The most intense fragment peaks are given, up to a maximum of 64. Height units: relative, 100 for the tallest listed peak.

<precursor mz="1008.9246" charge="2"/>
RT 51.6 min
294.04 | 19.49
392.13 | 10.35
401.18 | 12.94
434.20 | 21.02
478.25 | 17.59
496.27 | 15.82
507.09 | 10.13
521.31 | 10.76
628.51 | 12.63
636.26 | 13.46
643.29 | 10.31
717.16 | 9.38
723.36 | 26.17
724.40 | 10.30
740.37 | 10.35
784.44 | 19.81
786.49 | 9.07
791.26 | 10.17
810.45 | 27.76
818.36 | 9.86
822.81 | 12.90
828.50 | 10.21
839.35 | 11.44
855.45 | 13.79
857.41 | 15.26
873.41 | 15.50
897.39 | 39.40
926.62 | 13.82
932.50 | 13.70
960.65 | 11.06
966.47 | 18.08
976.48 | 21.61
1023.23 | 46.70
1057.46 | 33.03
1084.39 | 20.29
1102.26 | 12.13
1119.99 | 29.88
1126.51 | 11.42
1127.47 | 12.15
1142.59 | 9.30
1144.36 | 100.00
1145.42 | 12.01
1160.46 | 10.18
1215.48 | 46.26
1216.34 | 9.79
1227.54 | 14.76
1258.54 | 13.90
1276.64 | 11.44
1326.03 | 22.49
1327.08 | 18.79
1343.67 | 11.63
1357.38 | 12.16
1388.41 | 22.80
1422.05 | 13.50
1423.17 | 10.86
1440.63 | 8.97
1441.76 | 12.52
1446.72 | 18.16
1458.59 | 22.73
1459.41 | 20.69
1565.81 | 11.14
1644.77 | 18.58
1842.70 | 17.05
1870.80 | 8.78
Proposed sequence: SGDIWDQASC(cam)SSSTTC(cam)VR
Confidence: 0.99
PTMs: carbamidomethylation on C10 and carbamidomethylation on C16 | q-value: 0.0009 | Protein match: Complement component C8 alpha chain (C8A, P07357) | Location: 75-92 | Observed mass: 2015.835 Da | Peptide ends: one end was not made by the enzyme | Residues the ladder does not order: S1-I4, C16-V17
Interpreted peaks:
1144.36  y10
1215.48  y11
897.39  y8
1057.46  y9
810.45  y7
723.36  y6
1458.59  y13
434.20  y3
1459.41  y13 isotope
784.44  b7-H2O
1644.77  y14
1842.70  b17
873.41  b8
855.45  b8-H2O
636.26  y5
822.81  y14++
1127.47  y10-NH3
1145.42  y10 isotope
1343.67  y12
724.40  y6 isotope
1216.34  y11 isotope

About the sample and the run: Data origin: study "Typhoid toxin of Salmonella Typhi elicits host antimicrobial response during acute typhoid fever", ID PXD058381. Organism of origin: Homo sapiens. The sample: material: blood plasma, immunodepleted of 14 abundant proteins. Protease for the digest: trypsin. For these measurements the instrument was LTQ Orbitrap Elite and fragmentation was done by CID. Expect fragment mass errors of up to 0.5 m/z.